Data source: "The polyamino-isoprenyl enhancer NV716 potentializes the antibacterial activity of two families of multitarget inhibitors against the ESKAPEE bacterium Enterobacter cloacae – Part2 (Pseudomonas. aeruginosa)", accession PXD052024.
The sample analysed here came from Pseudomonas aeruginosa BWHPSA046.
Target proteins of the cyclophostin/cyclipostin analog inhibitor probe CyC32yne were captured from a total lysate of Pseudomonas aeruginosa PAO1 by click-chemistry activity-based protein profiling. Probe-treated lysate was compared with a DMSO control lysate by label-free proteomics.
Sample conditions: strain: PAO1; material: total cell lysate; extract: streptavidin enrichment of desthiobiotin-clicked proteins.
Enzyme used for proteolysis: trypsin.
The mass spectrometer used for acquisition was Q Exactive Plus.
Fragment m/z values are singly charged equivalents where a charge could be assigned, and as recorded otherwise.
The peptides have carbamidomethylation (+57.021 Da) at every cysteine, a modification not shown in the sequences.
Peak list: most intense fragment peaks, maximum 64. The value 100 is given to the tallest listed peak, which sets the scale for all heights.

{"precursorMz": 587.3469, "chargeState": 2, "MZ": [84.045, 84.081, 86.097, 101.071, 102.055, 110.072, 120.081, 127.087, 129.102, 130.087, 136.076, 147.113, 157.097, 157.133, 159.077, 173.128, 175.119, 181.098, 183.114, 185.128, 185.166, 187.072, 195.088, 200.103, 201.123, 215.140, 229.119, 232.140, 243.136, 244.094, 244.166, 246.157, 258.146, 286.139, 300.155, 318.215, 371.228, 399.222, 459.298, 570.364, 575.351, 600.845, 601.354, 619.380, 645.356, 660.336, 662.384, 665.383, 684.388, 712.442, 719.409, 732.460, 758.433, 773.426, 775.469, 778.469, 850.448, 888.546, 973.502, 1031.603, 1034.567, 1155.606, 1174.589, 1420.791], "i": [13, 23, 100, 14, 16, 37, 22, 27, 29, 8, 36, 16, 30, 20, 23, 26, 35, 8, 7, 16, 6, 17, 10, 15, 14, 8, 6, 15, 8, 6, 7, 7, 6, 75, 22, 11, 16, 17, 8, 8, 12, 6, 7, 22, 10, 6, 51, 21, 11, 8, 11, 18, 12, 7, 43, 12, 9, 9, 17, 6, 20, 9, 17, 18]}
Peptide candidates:
1. VGEIISGTVK(carb)K (0.90)
Modified residues: carbamylation on K10 | Calculated mass: 1172.6765 Da | Precursor error: +2.3 ppm | Cleavages seen: 7 of 10 | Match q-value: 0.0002 | Taxon: Pseudomonas aeruginosa | Neutral mass: 1172.679 Da | Order not shown by the fragments: V1-G2, G7-V9
Fragment matches:
immonium L/I	86.097
b3	286.139
y6	662.384
y7	775.469
b2	157.097
a2	129.102
immonium K-NH3	84.081
internal-GEI	300.155
b4	399.222
a4	371.228
y1	147.113
immonium E	102.055
immonium E-H2O	84.045
y7-NH3	758.433
y5	575.351
y2	318.215
y6-NH3	645.356
y8	888.546
y1-NH3	130.087
a3	258.146